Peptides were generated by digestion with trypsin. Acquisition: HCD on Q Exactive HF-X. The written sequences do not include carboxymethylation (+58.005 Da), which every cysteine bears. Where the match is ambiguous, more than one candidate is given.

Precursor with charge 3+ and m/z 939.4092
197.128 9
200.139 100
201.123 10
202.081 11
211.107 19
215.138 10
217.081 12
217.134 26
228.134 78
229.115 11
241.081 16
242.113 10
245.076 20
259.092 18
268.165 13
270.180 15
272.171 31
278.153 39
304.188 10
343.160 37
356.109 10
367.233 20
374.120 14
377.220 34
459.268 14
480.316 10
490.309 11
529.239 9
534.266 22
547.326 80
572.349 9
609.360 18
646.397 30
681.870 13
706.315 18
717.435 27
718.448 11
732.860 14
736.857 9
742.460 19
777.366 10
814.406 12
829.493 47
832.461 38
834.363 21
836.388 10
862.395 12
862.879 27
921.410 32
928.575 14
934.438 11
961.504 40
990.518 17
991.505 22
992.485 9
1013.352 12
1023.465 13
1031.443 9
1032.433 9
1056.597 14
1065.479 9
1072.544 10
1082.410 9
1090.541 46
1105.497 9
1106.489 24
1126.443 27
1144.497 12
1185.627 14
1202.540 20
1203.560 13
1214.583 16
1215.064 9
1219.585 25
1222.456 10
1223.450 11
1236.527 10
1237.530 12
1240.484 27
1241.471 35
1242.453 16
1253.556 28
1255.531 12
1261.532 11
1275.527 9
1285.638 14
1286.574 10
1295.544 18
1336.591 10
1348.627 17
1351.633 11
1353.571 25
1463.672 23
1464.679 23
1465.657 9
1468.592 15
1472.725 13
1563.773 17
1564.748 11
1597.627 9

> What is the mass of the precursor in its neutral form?
Applying (m/z − 1.00728) × 3 yields 2815.206 Da.

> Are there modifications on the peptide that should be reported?
The answer is no.

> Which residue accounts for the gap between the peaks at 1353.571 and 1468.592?
Difference 115.021, in line with aspartate (D) (residue mass 115.027).

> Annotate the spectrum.
* 278.153 = y2 +MK
* 377.220 = y3 +V
* 490.309 = y4 +L
* 547.326 = y5 +G
* 646.397 = y6 +V
* 717.435 = y7 +A
* 832.461 = y8 +D
* 961.504 = y9 +E
* 1090.541 = y10 +E
* 1219.585 = y11 +E
* 1348.627 = y12 +E
* 1463.672 = y13 +D
* 1144.497 = y21^2+
* 1237.530 = y22^2+ +W
* 228.134 = b2 +NL
* 343.160 = b3 +D
* 529.239 = b4 +W
* 1082.410 = b9
* 1240.484 = b11 +SA
* 1353.571 = b12 +L
* 1468.592 = b13 +D
* 1597.627 = b14 +E
* 1072.544 = y10-H2O
* 211.107 = b2-NH3
* 1223.450 = b11-NH3
* 1126.443 = b20-H2O^2+
* 1261.532 = b23-NH3^2+
* 200.139 = a2
* 217.081 = int. ED-CO
* 241.081 = int. EE-H2O
* 245.076 = int. ED
* 259.092 = int. EE
* 270.180 = int. VGL
* 356.109 = int. DEE-H2O
* 374.120 = int. DEE
* 1464.679 = y13 M+1

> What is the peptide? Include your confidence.
NLDWGEDHDSALDEEEEDAVGLVMK (0.99)